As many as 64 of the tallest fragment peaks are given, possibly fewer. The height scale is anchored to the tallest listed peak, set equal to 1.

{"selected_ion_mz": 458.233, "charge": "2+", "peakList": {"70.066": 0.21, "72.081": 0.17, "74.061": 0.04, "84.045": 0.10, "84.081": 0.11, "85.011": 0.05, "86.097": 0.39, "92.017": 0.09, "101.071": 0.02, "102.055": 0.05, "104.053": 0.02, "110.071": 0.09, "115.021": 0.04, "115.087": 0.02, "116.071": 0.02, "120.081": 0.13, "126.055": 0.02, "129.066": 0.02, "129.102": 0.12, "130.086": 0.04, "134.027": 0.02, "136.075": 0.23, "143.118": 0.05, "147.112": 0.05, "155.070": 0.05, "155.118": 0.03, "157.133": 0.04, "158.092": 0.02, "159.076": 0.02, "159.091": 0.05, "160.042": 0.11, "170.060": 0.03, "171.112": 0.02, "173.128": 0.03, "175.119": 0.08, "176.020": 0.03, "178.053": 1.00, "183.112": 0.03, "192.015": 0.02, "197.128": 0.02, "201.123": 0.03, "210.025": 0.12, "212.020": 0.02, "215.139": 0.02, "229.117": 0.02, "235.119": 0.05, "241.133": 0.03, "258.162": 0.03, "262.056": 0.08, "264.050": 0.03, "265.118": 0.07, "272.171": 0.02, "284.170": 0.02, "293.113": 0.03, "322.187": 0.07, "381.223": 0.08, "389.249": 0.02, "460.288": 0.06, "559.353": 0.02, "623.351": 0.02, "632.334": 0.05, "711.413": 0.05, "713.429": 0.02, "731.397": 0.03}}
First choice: YELEPHK - 35%
Explained peaks:
mz,ion
70.066,immonium P
84.045,immonium E-H2O
84.081,immonium K-NH3
86.097,immonium L/I
102.055,immonium E
110.071,immonium H
129.102,y1-H2O
130.086,y1-NH3
136.075,immonium Y
147.112,y1
265.118,a2
284.170,y2
293.113,b2
381.223,y3
623.351,y5

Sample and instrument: This one is from Homo sapiens. Protease for the digest: trypsin. MS/MS acquired on Q Exactive Plus. The peak lists were processed by MaxQuant, which moves fragments of known charge to their 1+ m/z.